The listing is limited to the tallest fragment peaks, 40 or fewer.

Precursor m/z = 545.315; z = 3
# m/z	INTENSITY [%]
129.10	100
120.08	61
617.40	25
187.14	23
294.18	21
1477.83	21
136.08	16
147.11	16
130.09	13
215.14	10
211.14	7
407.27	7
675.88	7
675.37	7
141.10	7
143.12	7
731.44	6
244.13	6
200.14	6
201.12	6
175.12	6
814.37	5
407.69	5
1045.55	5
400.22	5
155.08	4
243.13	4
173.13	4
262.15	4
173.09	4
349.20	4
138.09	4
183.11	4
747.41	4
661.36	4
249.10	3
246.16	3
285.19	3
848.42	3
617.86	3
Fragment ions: {"imm. F": 120.08, "a1": 129.10, "y1-NH3": 130.09, "y1": 147.11, "PL internal": 211.14, "KD internal": 244.13, "b2": 285.19, "y2": 294.18, "b3": 400.22, "y3": 407.27, "y5": 617.40, "y10²⁺": 617.86, "y11²⁺": 675.37, "y6": 731.44, "y12": 1477.83}
First choice: (cam)-VKDLFDKNPLLFK (leaning) / VK(cam)DLFDKNPLLFK (doubtful)
The site of the modification is ambiguous.
Species: Flavobacterium johnsoniae

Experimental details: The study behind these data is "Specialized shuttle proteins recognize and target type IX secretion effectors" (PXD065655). Species: Flavobacterium johnsoniae. Digest: trypsin. These spectra were measured on Q Exactive Plus. Fragment peaks have been charge-reduced to 1+ wherever their charge could be determined.